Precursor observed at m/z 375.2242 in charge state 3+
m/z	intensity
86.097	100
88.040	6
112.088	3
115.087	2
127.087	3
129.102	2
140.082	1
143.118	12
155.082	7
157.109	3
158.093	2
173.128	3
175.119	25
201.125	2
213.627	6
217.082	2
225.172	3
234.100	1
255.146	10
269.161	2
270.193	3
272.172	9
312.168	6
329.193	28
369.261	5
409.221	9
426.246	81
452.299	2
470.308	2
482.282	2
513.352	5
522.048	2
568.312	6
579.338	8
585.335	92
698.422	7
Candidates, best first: {"RLVTDLPGPR": "99%"}
Precursor mass error: -0.2 ppm
Explained intensity: 91%
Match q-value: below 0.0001
Measured neutral mass: 1122.651 Da
Residues whose order the peaks leave open: R1-L2
Assigned peaks:
* 86.097 = L/I immonium
* 585.335 = b5
* 426.246 = y4
* 329.193 = y3
* 175.119 = y1
* 255.146 = y2-NH3
* 409.221 = y4-NH3
* 272.172 = y2
* 155.082 = internal PG
* 698.422 = b6
* 568.312 = b5-NH3
* 213.627 = y4²⁺
* 312.168 = y3-NH3
* 88.040 = D immonium
* 369.261 = b3
* 157.109 = y1-H2O
* 173.128 = internal VT-CO
* 112.088 = R-NH3 immonium
* 127.087 = b2-NH3²⁺
* 270.193 = b2
* 217.082 = internal TD
* 158.093 = y1-NH3
* 470.308 = b4
* 452.299 = b4-H2O
* 201.125 = internal VT

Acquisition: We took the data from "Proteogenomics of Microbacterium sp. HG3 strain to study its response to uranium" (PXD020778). Species of origin: Microbacterium sp. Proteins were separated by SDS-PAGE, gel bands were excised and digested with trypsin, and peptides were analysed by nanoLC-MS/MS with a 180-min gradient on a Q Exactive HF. The sample: strain: HG3. Enzymatic digestion was performed using trypsin. Note that the instrument was Q Exactive HF.